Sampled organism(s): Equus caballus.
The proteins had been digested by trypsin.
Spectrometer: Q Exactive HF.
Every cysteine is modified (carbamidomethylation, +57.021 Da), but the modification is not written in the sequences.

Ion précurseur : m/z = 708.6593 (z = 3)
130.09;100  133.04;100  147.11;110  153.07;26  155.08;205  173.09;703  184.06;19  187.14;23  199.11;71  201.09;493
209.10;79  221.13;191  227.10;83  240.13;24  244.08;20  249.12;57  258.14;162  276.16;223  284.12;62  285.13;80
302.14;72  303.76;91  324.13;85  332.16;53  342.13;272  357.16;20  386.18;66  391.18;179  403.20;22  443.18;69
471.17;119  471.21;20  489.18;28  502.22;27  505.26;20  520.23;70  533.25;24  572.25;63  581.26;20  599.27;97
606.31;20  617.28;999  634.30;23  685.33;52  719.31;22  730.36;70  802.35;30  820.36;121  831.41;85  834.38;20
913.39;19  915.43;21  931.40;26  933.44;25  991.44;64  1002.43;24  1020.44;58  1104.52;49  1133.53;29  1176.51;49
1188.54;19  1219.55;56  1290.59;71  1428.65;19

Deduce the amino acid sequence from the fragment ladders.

Charge 3+ and m/z 708.6593 put the neutral mass of the precursor at 2122.956 Da.

Series: y; read from: C-terminus; start: water plus a proton (19.018):
y1 147.11: +128.09 = K
y2 276.16: +129.05 = E
y3 391.18: +115.02 = D
y4 520.23: +129.05 = E
y5 617.28: +97.05 = P
y6 730.36: +113.08 = L/I
y7 831.41: +101.05 = T
y8 991.44: +160.03 = C(+57.02)
y9 1104.52: +113.08 = L/I
y10 1219.55: +115.03 = D
y11 1290.59: +71.04 = A
Gap from the last y ion to MH+: 833.37 = residues not identified by this step

b ions, from the N-terminus, starting at a proton (1.007):
b2 201.09: +200.08 = a gap that could be A + E
b3 302.14: +101.05 = T
b 834.38: +532.24 = residues not identified by this step
b 1020.44: +186.06 = a gap that could be W, or A + D, or E + G
b 1133.53: +113.09 = L/I

From these steps alone: [200.08]T[532.24]ADLCTLPEDEK. Mass does not tell L from I, so L stands for either.

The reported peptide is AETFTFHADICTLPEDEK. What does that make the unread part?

200.08 Da is AE, whose residues add up to 200.080.
532.24 Da is FTFH, whose residues add up to 532.243.
Whole peptide: calculated 2122.952 Da, measured 2122.956.

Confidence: 0.99
Identified fragments:
y1: 147.11
y2: 276.16
y3: 391.18
y4: 520.23
y5: 617.28
y6: 730.36
y7: 831.41
y8: 991.44
y9: 1104.52
y10: 1219.55
y11: 1290.59
b2: 201.09
b3: 302.14
b7: 834.38
b9: 1020.44
b10: 1133.53
y1-NH3: 130.09
y2-H2O: 258.14
y4-H2O: 502.22
y5-H2O: 599.27
b3-H2O: 284.12
b9-H2O: 1002.43
a2: 173.09
internal PE-CO: 199.11
internal HA: 209.10
internal TF-CO: 221.13
internal PE: 227.10
internal TF: 249.12
internal FH: 285.13
internal HAD: 324.13
internal PED: 342.13
internal TFH: 386.18
internal PEDE: 471.17
internal FTFH: 533.25
imm(C(cam)): 133.04